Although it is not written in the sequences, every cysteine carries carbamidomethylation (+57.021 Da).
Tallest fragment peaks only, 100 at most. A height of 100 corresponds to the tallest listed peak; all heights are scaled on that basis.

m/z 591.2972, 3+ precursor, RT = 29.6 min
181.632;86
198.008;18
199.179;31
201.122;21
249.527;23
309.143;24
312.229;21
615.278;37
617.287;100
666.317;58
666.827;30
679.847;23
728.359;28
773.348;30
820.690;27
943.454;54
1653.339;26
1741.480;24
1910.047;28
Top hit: REAEELSQVLPESER, strong, 90%
Elemental formula: C73H122N22O29
Theoretical neutral mass: 1770.8748 Da
Precursor mass error: -2.8 ppm
Protein: Autophagy-related protein 22 (ATG22, P25568)
Organism: Saccharomyces cerevisiae
Observed mass: 1770.870 Da
Residues the ladder does not order: R1-E5, S7-Q8, V9-L10, P11-R15
Identified fragments: 309.143 (y5++); 615.278 (b5); 617.287 (y5); 728.359 (b6); 943.454 (b8)

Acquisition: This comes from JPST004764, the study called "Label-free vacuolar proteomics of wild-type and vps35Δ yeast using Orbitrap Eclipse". The origin of the sample is Saccharomyces cerevisiae. Vacuole isolation from stationary-phase cells; digestion with the Preomics iST kit; label-free DDA on an Orbitrap Eclipse with FAIMS (-45/-65 V); Proteome Discoverer search against UniProt yeast, 1% FDR. The sample: strain: BY4741; material: isolated vacuoles; genotype: vps35 deletion; time: stationary phase. Protease for the digest: trypsin. Instrument: Orbitrap Eclipse; fragmentation: HCD.